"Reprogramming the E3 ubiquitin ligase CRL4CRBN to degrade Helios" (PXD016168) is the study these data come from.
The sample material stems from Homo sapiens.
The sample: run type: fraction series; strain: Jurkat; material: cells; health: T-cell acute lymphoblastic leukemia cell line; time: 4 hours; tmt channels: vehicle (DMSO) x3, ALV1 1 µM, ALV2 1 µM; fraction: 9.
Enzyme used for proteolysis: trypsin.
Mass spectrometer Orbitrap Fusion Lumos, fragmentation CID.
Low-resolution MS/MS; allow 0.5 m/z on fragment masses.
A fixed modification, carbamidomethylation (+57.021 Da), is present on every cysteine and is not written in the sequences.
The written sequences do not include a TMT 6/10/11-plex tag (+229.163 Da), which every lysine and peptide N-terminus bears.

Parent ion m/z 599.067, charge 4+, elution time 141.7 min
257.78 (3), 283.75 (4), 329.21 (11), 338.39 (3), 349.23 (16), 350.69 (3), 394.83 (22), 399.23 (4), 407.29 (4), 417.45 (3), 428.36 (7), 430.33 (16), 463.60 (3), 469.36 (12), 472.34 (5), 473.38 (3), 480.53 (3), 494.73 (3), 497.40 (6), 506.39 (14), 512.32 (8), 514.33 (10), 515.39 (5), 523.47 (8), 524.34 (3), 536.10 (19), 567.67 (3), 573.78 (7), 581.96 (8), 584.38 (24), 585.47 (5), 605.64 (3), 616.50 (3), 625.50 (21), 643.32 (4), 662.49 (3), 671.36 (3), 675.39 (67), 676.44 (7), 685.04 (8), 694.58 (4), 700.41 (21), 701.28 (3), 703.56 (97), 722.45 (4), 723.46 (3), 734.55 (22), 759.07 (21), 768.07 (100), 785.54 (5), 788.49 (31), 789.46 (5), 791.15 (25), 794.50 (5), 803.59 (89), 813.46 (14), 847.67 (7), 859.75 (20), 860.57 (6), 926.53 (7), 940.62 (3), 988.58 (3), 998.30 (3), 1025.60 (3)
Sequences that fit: {"VVSCLAEGVSHVIIGEDHSR": "high, 99%"}
Molecular formula: C99[13C]4H170N29[15N]O33S
Calculated mass: 2392.2372 Da
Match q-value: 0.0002
Protein match: DNA ligase 4 (LIG4, P49917)
Location: 852-871
Organism: Homo sapiens
Precursor neutral mass: 2392.239 Da
Order not shown by the fragments: S3-C4, G8-V9, H18-R20
Fragment annotation:
| m/z | ion |
|---|---|
| 329.21 | b1 |
| 394.83 | b5^2 |
| 399.23 | y3 |
| 407.29 | y7^2 |
| 428.36 | b2 |
| 430.33 | b6^2 |
| 469.36 | y13^3 |
| 514.33 | y4 |
| 536.10 | y15^3 |
| 581.96 | y10^2 |
| 625.50 | y11^2 |
| 643.32 | y5 |
| 675.39 | b4 |
| 676.44 | b4 M+1 |
| 685.04 | b11^2 |
| 700.41 | y6 |
| 701.28 | y6 M+1 |
| 703.56 | y13^2 |
| 734.55 | b12^2 |
| 759.07 | y14-H2O^2 |
| 768.07 | y14^2 |
| 788.49 | b5 |
| 789.46 | b5 M+1 |
| 791.15 | b13^2 |
| 803.59 | y15^2 |
| 813.46 | y7 |
| 847.67 | b14^2 |
| 859.75 | b6 or y16^2 |
| 926.53 | y8 |
| 988.58 | b7 |
| 1025.60 | y9 |